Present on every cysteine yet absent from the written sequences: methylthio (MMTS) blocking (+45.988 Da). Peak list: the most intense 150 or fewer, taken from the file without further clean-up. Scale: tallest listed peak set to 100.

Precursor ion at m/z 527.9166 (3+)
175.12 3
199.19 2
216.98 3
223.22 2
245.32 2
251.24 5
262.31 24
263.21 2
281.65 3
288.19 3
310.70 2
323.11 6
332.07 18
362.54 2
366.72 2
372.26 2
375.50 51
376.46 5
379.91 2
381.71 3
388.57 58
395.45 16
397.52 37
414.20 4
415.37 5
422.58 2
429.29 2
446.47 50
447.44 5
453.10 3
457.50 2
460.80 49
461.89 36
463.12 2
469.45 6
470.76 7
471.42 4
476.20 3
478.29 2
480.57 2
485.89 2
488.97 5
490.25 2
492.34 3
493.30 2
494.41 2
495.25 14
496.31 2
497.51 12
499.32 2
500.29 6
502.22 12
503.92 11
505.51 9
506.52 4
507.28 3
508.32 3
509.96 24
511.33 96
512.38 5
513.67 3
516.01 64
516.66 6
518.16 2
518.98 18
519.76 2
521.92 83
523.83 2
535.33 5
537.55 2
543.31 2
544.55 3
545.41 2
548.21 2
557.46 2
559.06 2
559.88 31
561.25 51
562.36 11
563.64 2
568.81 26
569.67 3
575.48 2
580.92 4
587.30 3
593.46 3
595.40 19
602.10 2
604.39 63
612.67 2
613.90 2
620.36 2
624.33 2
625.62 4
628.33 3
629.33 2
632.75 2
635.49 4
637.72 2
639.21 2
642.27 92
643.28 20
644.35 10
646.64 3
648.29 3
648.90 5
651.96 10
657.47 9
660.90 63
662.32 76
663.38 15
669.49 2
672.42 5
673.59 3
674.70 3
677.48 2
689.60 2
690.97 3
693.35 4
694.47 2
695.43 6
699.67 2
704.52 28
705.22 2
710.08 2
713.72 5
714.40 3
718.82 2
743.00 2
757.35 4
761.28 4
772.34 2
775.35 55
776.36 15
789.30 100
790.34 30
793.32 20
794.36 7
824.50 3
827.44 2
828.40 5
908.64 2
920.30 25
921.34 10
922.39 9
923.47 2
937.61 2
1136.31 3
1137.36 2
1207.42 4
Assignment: HLEDFFMTDAISR
Estimated probability: 99%
Elemental formula: C70H104N18O22S
Calculated monoisotopic mass: 1580.7293 Da
Precursor error: -0.9 ppm
Matched intensity: 60%
Backbone bonds with an ion: 10 of 12
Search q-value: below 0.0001
Peak assignments: 175.12 y1, 223.22 a2, 251.24 b2, 262.31 y2, 332.07 y6(2+), 395.45 b6(2+), 397.52 y7(2+), 460.80 b7(2+), 470.76 y8(2+), 495.25 b4, 496.31 b4 M+1, 502.22 b8-18(2+), 511.33 b8(2+), 521.92 precursor-18(3+), 543.31 y5-18, 559.88 b9-18(2+), 561.25 y5, 562.36 y5 M+1, 568.81 b9(2+), 595.40 b10-18(2+), 604.39 b10(2+), 642.27 b5, 643.28 b5 M+1, 651.96 b11-18(2+), 657.47 y11-18(2+), 660.90 b11(2+), 662.32 y6, 663.38 y6 M+1, 704.52 b12(2+), 789.30 b6, 790.34 b6 M+1, 793.32 y7, 794.36 y7 M+1, 920.30 b7, 921.34 b7 M+1, 1207.42 b10

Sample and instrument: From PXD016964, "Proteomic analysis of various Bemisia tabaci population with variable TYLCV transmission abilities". Organism(s): Bemisia tabaci. Sample details: material: whole adult insects; medium: cotton seedlings. The protease here was trypsin. Spectra from LTQ Orbitrap Velos. Fragments were measured at unit resolution, so match them within 0.5 m/z.